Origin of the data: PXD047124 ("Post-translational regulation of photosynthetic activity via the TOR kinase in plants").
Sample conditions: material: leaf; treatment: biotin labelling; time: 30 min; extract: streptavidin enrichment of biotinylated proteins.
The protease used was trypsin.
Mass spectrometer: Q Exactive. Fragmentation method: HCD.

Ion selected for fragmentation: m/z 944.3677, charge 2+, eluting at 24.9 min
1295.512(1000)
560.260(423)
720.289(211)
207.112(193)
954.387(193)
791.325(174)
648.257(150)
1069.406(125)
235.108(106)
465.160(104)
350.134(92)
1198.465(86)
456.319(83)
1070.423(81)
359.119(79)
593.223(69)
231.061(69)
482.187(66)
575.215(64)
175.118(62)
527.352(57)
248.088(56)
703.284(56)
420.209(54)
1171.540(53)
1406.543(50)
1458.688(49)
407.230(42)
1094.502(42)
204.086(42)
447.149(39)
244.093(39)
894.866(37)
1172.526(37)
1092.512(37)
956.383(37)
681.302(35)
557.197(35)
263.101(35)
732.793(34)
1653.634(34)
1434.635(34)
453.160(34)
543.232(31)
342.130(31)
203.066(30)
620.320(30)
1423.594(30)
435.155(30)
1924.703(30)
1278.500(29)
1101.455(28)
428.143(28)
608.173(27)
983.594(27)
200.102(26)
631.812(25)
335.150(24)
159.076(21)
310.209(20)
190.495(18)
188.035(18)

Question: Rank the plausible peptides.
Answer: SFDDQPEDYAC[Carbamidomethyl]PQC[Carbamidomethyl]R 99%

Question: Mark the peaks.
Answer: {"1295.512": "y10", "560.260": "y4", "720.289": "y5", "207.112": "a2", "954.387": "y7", "791.325": "y6", "648.257": "y10++", "1069.406": "y8", "235.108": "b2", "465.160": "b4", "350.134": "b3", "1198.465": "y9", "359.119": "DDQ internal", "593.223": "b5", "231.061": "DD internal", "575.215": "b5-H2O", "175.118": "y1", "703.284": "y11-H2O++", "1406.543": "y11-NH3", "447.149": "b4-H2O", "244.093": "DQ internal", "263.101": "FD internal", "1653.634": "y13", "543.232": "y4-NH3", "342.130": "PED internal", "203.066": "DD-CO internal", "1423.594": "y11", "1278.500": "y10-NH3", "335.150": "y2"}

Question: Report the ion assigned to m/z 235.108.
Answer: The signal at m/z 235.108 corresponds to b2, namely the first 2 residues (SF), charge 1+.

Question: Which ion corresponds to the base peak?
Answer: The annotation at m/z 1295.512 is y10, which stands for the last 10 residues (PEDYACPQCR), charge 1+.

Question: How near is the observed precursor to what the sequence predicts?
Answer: The theoretical value, m/z 944.3673, yields a relative error of +0.5 ppm.